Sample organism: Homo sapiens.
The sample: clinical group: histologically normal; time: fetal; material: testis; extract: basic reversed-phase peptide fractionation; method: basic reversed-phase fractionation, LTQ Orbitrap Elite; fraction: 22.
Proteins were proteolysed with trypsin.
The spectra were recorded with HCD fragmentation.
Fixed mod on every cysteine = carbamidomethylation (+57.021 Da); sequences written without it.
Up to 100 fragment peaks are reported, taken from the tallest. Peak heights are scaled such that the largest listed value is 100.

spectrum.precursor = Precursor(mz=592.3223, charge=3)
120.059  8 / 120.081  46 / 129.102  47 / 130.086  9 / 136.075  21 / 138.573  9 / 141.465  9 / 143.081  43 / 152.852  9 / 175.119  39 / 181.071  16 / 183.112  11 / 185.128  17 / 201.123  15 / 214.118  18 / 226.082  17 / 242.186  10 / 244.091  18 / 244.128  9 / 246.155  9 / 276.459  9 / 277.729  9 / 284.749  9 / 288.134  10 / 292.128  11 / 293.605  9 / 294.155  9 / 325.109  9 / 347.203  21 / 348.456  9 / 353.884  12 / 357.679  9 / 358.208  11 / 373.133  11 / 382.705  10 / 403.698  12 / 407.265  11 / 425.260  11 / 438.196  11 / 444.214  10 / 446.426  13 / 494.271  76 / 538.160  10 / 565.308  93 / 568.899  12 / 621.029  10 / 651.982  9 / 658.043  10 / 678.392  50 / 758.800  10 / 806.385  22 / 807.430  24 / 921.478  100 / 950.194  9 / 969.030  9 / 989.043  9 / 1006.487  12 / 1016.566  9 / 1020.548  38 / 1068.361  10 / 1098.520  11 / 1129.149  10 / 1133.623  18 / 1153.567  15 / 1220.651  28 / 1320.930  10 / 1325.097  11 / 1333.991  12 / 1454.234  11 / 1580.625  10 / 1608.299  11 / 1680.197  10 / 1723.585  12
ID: [Carbamyl]-VIGNQSLVNELAFTAR [secure]
Modified residues: carbamylation on the N-terminus
Theoretical neutral mass: 1773.9373 Da
Matched intensity: 53%
Protein: Delta(3,5)-Delta(2,4)-dienoyl-CoA isomerase, mitochondrial (ECH1, Q13011)
Species: Homo sapiens
Measured neutral mass: 1773.945 Da
Residues whose order the peaks leave open: I2-Q5
Peak annotations:
| m/z | ion |
|---|---|
| 175.119 | y1 +R |
| 246.155 | y2 +A |
| 347.203 | y3 +T |
| 494.271 | y4 +F |
| 565.308 | y5 +A |
| 678.392 | y6 +L |
| 807.430 | y7 +E |
| 921.478 | y8 +N |
| 1020.548 | y9 +V |
| 1133.623 | y10 +L |
| 1220.651 | y11 +S |
| 143.081 | b1 +[Carbamyl]-V |
| 183.112 | internal SL-H2O |
| 185.128 | internal LA |
| 201.123 | internal SL |
| 214.118 | internal VN |
| 226.082 | internal NE-H2O |
| 244.091 | internal NE |
| 120.081 | imm F |